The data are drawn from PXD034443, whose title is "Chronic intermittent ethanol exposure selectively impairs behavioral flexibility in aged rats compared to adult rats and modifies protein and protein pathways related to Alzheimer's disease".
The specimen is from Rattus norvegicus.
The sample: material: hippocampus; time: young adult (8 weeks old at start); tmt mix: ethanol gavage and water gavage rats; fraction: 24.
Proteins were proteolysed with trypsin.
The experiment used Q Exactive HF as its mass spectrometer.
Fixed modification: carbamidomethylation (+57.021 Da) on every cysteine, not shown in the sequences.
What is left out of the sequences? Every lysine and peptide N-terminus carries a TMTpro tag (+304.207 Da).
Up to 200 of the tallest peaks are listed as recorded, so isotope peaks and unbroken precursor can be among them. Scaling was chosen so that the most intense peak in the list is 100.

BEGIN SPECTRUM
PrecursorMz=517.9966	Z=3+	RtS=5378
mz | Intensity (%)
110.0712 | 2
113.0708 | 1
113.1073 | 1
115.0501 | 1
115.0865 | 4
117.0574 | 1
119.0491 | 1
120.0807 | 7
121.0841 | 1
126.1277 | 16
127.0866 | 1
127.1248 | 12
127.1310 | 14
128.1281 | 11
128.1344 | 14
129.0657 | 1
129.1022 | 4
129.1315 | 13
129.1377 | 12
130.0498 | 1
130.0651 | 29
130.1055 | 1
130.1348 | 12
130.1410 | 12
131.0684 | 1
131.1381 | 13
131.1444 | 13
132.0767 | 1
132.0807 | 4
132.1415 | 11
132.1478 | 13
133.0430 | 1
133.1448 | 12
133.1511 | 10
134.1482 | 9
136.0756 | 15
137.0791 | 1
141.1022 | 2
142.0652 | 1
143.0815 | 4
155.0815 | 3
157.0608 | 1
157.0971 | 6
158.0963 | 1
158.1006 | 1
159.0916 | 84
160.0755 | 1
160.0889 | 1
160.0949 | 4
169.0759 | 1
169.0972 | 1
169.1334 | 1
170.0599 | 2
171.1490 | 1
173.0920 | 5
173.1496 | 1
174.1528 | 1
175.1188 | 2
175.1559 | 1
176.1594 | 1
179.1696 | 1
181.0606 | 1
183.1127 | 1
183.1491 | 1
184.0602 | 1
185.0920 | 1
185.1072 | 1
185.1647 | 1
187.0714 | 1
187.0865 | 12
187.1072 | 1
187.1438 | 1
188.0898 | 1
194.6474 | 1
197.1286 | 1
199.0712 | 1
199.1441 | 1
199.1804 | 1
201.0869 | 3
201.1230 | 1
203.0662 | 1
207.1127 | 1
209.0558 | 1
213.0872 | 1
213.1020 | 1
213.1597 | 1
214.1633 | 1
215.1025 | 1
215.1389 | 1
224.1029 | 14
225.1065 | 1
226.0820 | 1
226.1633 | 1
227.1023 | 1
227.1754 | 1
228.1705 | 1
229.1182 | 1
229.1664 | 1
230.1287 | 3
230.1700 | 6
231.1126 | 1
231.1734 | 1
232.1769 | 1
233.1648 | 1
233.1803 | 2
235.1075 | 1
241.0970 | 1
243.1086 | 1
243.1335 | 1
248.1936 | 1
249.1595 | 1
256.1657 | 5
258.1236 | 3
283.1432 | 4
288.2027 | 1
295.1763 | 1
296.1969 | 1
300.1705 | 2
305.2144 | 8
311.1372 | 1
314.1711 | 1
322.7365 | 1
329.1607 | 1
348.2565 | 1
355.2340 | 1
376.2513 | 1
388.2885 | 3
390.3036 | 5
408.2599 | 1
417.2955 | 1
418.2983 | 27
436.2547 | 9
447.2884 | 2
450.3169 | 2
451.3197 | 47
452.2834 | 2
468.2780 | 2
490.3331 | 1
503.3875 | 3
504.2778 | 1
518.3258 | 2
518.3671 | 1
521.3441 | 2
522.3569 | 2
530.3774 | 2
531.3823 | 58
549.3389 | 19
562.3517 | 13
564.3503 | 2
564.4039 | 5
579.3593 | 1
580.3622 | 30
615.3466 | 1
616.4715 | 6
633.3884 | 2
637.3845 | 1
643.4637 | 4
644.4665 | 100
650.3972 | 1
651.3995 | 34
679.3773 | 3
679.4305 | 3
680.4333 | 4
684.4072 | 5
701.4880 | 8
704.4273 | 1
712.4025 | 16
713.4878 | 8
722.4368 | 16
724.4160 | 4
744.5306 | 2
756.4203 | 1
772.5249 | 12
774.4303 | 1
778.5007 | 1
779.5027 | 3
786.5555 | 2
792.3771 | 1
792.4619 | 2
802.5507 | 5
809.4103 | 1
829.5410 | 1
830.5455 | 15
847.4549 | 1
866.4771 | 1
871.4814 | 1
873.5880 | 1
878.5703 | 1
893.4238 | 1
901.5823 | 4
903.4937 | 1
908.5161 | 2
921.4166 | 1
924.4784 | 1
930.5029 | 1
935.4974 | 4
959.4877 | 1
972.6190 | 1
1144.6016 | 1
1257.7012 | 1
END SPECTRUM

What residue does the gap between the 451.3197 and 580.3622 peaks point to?
gap=129.0425; residue=glutamate (E); residue mass=129.0426

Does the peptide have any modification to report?
No reportable modification.

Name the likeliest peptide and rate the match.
{"LLLWAAEK": "almost certain"}

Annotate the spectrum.
y1+ (451.3197); y1++ (226.1633); y2+ (580.3622); y3+ (651.3995); y4+ (722.4368); y5+ (908.5161); b1+ (418.2983); b2+ (531.3823); b3+ (644.4665); b4+ (830.5455); b5+ (901.5823); b6+ (972.6190); y2-H2O+ (562.3517); y3-H2O+ (633.3884); y4-H2O+ (704.4273); a1+ (390.3036); a2+ (503.3875); a3+ (616.4715); a4+ (802.5507); a5+ (873.5880); int. AA-CO (115.0865); int. AA (143.0815); int. AE-CO (173.0920); int. LL-CO (199.1804); int. AE (201.0869); int. LL (227.1754); int. WA-CO (230.1287); int. WA (258.1236); int. LW (300.1705); int. WAA (329.1607); Imm-W (159.0916); whole tag (305.2144); reporter (126.1277); reporter (127.1248); reporter (127.1310); reporter (128.1281); reporter (128.1344); reporter (129.1315); reporter (129.1377); reporter (130.1348); reporter (130.1410); reporter (131.1381); reporter (131.1444); reporter (132.1415); reporter (132.1478); reporter (133.1448); reporter (133.1511); reporter (134.1482); Imm-W isotope (160.0949)

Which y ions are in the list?
y1, y2, y3, y4 and y5.

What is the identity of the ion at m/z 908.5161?
The ion at m/z 908.5161 is y5+, corresponding to the last 5 residues (WAAEK), charge 1+.